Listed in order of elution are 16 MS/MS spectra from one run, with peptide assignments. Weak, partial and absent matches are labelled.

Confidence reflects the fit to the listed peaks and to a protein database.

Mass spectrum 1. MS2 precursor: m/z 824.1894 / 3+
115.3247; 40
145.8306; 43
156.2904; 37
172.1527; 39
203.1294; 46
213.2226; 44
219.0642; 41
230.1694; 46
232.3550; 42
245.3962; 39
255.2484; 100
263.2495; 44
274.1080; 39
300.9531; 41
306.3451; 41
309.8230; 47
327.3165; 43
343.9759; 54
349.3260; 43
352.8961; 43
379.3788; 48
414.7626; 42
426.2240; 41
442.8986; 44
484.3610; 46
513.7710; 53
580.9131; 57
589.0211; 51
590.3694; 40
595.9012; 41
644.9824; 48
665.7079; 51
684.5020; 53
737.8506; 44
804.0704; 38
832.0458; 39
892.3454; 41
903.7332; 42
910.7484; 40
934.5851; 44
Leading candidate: no reliable match

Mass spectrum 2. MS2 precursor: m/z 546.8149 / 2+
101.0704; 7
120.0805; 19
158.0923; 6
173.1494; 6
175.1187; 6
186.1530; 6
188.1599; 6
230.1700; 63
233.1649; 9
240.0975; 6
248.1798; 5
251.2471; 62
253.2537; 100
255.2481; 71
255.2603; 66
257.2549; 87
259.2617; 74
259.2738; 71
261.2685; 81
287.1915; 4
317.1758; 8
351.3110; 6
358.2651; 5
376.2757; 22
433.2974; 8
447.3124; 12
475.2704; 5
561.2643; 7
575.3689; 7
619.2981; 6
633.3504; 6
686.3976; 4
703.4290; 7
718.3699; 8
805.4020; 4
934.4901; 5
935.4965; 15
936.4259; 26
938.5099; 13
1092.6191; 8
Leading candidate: none found

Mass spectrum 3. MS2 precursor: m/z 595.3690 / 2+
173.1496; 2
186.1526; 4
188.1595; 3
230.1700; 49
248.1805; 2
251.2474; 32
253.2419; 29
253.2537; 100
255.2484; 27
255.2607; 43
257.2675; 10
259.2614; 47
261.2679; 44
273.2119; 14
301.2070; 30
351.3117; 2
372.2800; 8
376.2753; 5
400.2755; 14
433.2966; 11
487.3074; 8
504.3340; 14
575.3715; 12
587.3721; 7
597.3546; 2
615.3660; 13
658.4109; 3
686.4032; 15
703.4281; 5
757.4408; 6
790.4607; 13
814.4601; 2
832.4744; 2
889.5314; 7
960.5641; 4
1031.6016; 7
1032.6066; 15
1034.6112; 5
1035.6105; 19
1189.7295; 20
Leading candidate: not identified

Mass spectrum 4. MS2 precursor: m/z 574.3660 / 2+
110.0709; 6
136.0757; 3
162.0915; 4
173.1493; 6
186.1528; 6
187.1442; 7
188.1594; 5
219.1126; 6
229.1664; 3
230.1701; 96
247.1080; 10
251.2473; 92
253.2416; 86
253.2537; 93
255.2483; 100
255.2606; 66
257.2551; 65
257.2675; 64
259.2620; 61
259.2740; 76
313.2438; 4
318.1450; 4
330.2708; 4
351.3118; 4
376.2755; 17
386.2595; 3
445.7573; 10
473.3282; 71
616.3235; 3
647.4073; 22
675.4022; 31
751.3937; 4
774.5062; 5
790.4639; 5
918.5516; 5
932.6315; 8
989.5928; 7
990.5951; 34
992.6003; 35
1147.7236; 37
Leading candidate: no peptide assigned

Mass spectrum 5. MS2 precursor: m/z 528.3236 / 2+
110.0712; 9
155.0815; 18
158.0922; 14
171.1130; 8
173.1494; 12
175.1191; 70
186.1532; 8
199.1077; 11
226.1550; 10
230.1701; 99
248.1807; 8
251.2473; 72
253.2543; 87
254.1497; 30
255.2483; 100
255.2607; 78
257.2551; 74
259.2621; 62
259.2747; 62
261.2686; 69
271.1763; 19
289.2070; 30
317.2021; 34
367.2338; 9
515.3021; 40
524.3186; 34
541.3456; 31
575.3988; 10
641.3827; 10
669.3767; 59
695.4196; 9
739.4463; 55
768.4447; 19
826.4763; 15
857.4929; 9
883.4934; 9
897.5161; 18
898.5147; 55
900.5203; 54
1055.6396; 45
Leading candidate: [TMT6plex]-SPTPGVLR
ID confidence: 80%
Also possible: anything else [20%]
Fragment assignments: 158.09: y1-NH3; 175.12: y1; 230.17: intact tag; 254.15: internal PGV; 271.18: y5 2+; 289.21: a1; 317.20: b1; 367.23: internal PGVL; 515.30: b3; 524.32: y5-NH3; 541.35: y5; 641.38: a5; 669.38: b5; 739.45: y7; 768.44: b6; 1055.64: p

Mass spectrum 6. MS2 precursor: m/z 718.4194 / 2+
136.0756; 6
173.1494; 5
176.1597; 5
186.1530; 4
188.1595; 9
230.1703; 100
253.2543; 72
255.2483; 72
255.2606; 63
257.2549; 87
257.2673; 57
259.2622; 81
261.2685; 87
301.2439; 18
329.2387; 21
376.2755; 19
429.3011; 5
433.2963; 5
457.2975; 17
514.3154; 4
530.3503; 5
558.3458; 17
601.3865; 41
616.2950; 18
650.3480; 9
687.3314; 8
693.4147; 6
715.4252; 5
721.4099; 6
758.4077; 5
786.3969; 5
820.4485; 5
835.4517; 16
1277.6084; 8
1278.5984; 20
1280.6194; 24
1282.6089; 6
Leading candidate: [TMT6plex]-VQTYNPQK[TMT6plex]
ID confidence: 90%
Molecular formula: C59[13C]8H108N14[15N]2O18
Monoisotopic mass: 1434.8237 Da
Precursor mass error: +0.4 ppm
Fragment assignments: 136.08: imm. Y; 230.17: intact tag; 301.24: a1; 329.24: b1; 376.28: y1; 429.30: a2; 457.30: b2; 530.35: a3; 558.35: b3; 601.39: y3; 693.41: a4; 715.43: y4; 721.41: b4; 835.45: b5

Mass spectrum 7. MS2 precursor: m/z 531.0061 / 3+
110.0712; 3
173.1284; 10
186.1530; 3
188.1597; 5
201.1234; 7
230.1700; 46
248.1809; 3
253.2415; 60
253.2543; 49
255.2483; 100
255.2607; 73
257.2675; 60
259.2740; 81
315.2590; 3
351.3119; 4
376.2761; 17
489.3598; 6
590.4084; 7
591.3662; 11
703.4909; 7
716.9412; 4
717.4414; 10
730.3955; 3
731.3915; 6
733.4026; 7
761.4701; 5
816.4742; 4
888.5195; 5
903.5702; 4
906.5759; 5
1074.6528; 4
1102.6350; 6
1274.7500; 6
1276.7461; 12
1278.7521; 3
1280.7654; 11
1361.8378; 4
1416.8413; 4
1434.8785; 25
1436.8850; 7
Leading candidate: [TMT6plex]-GK[TMT6plex]EDLTIK[TMT6plex]
ID confidence: 85%
Also possible: anything else [15%]
Molecular formula: C63[13C]12H130N13[15N]3O20
Monoisotopic mass: 1589.9961 Da
Precursor mass error: +0.2 ppm
Species: Mytilus galloprovincialis
Fragment assignments: 230.17: intact tag; 376.28: y1; 489.36: y2; 590.41: y3; 703.49: y4; 888.52: b4

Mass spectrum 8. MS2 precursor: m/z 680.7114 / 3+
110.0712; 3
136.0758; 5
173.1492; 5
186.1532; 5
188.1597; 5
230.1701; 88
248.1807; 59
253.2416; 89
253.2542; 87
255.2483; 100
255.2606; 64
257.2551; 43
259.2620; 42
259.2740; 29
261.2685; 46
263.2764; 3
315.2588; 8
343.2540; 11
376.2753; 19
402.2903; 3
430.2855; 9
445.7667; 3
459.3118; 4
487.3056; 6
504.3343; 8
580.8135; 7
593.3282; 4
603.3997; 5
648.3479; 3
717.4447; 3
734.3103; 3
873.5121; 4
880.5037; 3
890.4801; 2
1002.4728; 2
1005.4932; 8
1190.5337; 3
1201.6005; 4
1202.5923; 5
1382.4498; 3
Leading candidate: no peptide assigned

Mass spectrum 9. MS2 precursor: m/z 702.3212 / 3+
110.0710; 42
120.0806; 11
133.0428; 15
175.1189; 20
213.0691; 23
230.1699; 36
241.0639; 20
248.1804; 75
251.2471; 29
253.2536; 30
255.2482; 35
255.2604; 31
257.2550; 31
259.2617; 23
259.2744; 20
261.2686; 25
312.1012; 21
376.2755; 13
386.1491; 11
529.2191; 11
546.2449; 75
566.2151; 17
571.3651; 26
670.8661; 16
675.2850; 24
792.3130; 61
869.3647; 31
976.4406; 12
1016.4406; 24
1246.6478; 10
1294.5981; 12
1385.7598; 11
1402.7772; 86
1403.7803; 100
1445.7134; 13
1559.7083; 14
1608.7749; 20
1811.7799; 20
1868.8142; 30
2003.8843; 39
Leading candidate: no reliable match

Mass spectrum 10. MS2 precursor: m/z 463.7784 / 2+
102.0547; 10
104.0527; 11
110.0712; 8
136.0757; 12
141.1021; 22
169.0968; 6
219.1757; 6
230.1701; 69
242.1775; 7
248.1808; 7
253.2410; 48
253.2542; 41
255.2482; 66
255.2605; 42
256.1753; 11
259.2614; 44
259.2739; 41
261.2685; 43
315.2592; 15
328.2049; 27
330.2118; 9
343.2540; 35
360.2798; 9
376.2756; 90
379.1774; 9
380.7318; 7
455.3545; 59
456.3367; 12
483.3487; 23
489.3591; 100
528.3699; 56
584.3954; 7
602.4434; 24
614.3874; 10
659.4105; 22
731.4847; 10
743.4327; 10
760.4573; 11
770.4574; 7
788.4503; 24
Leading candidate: none found

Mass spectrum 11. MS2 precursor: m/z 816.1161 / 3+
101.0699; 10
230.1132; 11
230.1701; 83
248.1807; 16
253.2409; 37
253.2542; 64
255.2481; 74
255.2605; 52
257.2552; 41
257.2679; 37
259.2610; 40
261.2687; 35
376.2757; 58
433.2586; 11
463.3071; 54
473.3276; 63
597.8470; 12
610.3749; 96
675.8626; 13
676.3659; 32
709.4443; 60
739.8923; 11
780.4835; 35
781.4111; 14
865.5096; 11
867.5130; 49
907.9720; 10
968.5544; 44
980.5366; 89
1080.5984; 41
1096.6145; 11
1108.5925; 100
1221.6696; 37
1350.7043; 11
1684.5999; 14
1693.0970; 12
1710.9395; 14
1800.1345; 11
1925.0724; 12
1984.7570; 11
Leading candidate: no peptide assigned

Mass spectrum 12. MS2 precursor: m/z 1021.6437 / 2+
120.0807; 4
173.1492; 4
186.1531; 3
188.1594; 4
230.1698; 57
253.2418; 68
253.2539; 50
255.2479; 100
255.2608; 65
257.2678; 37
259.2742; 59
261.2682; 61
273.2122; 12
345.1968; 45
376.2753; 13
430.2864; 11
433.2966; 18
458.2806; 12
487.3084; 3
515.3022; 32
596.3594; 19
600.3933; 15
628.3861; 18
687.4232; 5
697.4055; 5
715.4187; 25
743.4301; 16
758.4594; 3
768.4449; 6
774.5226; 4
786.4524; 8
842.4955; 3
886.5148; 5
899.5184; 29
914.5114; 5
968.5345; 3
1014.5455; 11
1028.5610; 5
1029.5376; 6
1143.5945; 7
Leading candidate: unidentified

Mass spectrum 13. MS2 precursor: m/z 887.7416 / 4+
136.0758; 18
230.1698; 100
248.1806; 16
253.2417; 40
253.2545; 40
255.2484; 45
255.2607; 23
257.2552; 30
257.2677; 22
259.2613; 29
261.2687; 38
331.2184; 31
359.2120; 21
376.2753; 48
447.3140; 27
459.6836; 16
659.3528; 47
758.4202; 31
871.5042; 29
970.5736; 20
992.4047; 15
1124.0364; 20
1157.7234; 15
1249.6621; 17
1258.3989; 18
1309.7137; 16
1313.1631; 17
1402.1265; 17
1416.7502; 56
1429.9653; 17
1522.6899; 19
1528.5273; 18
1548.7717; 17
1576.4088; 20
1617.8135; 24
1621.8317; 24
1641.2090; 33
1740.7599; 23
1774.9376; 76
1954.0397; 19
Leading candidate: none found

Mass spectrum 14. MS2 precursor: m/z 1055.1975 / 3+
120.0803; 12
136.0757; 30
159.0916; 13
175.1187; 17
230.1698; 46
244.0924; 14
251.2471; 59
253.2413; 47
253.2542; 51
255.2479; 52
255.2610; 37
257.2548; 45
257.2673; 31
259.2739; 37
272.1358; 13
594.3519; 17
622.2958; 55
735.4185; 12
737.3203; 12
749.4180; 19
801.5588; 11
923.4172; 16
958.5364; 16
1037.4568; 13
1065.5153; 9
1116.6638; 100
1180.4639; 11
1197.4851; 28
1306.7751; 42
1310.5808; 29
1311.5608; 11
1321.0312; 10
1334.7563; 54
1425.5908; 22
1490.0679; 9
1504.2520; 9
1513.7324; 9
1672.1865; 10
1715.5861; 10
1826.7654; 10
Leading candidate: no reliable match

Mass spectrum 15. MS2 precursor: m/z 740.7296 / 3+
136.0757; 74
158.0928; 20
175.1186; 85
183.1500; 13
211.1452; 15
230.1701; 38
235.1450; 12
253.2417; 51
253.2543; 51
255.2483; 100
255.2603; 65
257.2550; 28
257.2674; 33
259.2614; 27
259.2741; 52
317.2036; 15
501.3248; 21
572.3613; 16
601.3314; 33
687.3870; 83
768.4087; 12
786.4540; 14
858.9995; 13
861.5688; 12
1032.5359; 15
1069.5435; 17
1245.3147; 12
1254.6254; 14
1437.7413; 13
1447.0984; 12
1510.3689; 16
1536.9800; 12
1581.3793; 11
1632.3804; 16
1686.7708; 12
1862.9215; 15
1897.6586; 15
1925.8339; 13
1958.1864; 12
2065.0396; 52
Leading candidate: no confident match

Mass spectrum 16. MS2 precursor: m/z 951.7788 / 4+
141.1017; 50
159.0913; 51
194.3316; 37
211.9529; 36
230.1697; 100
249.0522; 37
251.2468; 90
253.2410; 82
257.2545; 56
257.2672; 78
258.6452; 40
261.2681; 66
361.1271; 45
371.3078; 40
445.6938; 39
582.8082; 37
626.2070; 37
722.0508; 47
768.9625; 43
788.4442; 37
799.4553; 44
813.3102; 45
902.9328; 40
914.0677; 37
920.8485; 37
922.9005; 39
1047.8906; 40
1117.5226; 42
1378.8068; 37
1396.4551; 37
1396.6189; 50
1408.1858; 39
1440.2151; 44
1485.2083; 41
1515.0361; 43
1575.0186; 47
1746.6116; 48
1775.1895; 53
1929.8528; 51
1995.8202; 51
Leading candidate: unknown

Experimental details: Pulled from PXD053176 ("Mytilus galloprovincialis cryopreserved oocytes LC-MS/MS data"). Source species: Mytilus galloprovincialis. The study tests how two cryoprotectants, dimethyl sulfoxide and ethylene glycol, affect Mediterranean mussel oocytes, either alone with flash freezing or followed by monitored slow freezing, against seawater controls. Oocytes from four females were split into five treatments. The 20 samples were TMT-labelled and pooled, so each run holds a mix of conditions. Enzyme: trypsin. Instrument | LTQ Orbitrap Elite.